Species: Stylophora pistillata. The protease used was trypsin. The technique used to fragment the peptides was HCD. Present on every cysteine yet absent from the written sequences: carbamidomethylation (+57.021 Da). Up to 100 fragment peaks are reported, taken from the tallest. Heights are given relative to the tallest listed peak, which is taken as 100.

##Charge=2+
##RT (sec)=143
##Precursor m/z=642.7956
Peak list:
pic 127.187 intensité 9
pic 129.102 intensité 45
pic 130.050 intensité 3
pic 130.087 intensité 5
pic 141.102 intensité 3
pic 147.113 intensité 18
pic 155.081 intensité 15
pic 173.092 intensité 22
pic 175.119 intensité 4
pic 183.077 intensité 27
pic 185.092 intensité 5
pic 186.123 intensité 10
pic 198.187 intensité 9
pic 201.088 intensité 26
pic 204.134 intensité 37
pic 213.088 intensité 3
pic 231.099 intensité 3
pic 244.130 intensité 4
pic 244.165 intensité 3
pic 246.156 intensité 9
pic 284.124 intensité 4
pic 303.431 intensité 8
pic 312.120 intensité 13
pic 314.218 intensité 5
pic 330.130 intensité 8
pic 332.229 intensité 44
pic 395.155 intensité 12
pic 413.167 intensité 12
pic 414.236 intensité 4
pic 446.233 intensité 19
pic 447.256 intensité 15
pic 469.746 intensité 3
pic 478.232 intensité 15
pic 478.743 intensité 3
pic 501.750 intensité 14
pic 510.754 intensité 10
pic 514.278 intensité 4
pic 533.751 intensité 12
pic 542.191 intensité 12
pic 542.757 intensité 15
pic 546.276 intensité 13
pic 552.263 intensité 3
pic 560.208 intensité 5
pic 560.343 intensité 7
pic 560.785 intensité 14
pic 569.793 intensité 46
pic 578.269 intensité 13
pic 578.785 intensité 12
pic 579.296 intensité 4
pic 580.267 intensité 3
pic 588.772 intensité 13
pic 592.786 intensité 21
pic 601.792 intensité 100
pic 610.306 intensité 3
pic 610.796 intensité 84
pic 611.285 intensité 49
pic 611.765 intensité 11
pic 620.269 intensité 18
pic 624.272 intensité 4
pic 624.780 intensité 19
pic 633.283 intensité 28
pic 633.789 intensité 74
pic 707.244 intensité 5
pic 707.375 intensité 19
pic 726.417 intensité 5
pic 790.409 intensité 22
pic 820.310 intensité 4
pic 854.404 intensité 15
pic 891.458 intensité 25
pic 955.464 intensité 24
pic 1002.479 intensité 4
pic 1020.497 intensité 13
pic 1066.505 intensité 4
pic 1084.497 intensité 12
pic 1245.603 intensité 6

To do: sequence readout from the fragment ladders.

Converting the precursor at m/z 642.7956 (2+) to neutral mass gives 1283.577 Da.

y ladder (C-terminus first), start = water + proton (19.018):
y1 147.113: +128.095 = K
y2 204.134: +57.021 = G
y3 332.229: +128.095 = K
y4 447.256: +115.027 = D
y5 560.343: +113.087 = L/I
y6 707.375: +147.032 = M(+15.99)
y7 854.404: +147.029 = M(+15.99)
y8 955.464: +101.060 = T
y9 1084.497: +129.033 = E
The gap from the last y ion to the whole peptide (MH+) is 200.09, which corresponds to maybe A + E; order not shown

b series, read from the N-terminus, starting from a proton (1.007):
b2 201.088: +200.081 = maybe A + E; order not shown
b3 330.130: +129.042 = E

From these steps alone: <gap 200.081>ETM[Oxidation]M[Oxidation]LDKGK. Leu and Ile weigh the same, so both are written L.

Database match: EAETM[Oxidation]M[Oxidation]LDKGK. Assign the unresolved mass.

- EA: calculated 200.080, observed 200.081
Peptide mass: 1283.574 Da (calculated).

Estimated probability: 0.99
Assignments:
y1-18: 129.102
y1-17: 130.087
y1: 147.113
a2: 173.092
b2-18: 183.077
y2-18: 186.123
b2: 201.088
y2: 204.134
b3-18: 312.120
y3-18: 314.218
b3: 330.130
y3: 332.229
b4-18: 413.167
int. LDKG: 414.236
y8-64^2: 446.233
y4: 447.256
y8^2: 478.232
y9-64^2: 510.754
y9-18^2: 533.751
y9^2: 542.757
y10-64^2: 546.276
b5-18: 560.208
y5: 560.343
y10^2: 578.269
precursor-64^2: 610.796
precursor-18^2: 633.789
b6-18: 707.244
y6: 707.375
y7-64: 790.409
b7-18: 820.310
y7: 854.404
y8-64: 891.458
y8: 955.464
y9-64: 1020.497
y9-18: 1066.505
y9: 1084.497